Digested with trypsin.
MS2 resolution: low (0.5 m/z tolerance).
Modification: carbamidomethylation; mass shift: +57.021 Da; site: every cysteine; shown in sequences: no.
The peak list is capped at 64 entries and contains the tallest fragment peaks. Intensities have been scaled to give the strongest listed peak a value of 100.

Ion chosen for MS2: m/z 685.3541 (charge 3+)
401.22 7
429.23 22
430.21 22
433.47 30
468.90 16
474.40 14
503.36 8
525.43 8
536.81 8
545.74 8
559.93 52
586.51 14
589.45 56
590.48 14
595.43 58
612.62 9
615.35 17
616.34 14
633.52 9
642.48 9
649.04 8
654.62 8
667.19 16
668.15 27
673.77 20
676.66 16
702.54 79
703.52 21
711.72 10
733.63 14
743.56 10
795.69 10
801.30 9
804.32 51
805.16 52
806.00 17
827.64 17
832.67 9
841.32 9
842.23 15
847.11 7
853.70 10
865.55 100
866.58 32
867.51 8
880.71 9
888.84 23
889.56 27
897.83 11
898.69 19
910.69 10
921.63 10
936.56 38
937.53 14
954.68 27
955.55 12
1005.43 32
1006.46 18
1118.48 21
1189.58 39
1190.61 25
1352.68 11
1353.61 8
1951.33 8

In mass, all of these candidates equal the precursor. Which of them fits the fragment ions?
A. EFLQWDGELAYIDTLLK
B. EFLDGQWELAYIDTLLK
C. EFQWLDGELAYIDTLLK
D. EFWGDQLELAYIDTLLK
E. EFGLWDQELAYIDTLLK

Candidate E: EFGLWDQELAYIDTLLK.

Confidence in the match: very strong, 99%
Explained peaks: 429.23 = b(4)-H2O+; 433.47 = y(7)++; 468.90 = y(8)++; 474.40 = y(4)+; 503.36 = b(8)++; 525.43 = y(9)++; 559.93 = b(9)++; 586.51 = b(10)-H2O++; 589.45 = y(5)+; 590.48 = y(5)+ M+1; 595.43 = b(10)++; 615.35 = b(5)-H2O+; 702.54 = y(6)+; 703.52 = y(6)+ M+1; 711.72 = y(12)++; 733.63 = b(12)++; 804.32 = y(13)++; 832.67 = b(14)-H2O++; 841.32 = b(14)++; 865.55 = y(7)+; 866.58 = y(7)+ M+1; 880.71 = y(15)-H2O++; 889.56 = y(15)++; 897.83 = b(15)++; 936.56 = y(8)+; 937.53 = y(8)+ M+1; 954.68 = b(16)++; 1005.43 = b(8)+; 1006.46 = b(8)+ M+1; 1118.48 = b(9)+; 1189.58 = b(10)+; 1190.61 = b(10)+ M+1; 1352.68 = b(11)+; 1353.61 = b(11)+ M+1